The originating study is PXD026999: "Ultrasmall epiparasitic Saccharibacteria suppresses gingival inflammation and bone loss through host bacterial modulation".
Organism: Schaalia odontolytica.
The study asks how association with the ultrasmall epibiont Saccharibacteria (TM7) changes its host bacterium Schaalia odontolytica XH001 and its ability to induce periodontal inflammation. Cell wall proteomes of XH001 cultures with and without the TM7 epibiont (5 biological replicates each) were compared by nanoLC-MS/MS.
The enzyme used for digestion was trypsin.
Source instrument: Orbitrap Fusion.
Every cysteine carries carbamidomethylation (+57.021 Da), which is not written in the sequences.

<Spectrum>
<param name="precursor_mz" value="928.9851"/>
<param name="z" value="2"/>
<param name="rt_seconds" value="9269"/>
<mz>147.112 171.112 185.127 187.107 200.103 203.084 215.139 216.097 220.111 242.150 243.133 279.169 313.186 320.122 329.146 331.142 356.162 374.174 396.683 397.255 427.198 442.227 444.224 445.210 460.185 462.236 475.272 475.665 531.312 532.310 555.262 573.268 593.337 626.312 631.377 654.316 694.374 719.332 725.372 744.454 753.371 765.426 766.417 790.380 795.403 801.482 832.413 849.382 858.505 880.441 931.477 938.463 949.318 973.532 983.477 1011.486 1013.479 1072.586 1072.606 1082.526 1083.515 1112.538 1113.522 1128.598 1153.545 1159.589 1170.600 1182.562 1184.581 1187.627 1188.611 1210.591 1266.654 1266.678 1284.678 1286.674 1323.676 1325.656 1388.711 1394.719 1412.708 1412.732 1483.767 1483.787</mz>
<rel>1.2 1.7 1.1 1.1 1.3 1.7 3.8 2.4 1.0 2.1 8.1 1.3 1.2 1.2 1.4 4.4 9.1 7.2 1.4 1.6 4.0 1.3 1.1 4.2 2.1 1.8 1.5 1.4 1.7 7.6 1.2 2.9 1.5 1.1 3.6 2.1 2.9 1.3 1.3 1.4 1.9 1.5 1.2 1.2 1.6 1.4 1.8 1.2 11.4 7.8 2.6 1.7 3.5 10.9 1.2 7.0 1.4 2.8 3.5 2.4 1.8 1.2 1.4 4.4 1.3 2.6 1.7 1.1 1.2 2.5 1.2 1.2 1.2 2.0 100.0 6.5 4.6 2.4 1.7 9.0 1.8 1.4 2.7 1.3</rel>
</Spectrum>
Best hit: ELMAQPDVDGGLVGGASLK
Posterior probability: 90%
Other candidates: none close
Modifications: none
Precursor error: +11.1 ppm
Explained intensity: 67%
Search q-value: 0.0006
Species: Schaalia odontolytica
Measured neutral mass: 1855.956 Da
Residues whose order the peaks leave open: E1-L2, G14-L18
Peaks accounted for:
ion	m/z
y14	1284.678
y10	858.505
y11	973.532
b3-H2O	356.162
y15-H2O	1394.719
b2	243.133
y6	532.310
b3	374.174
int. MAQ	331.142
b4	445.210
b4-H2O	427.198
a2	215.139
y7	631.377
y12	1072.606
b5	573.268
y16	1483.767
y13	1187.627
int. GAS	216.097
b13	1325.656
y14-H2O	1266.678
y13-NH3	1170.600
int. GL	171.112
int. MA	203.084
y8	744.454
int. VDGG	329.146
y15	1412.732
y9	801.482
int. AQ	200.103
b5-H2O	555.262
y1	147.112
int. LMAQ	444.224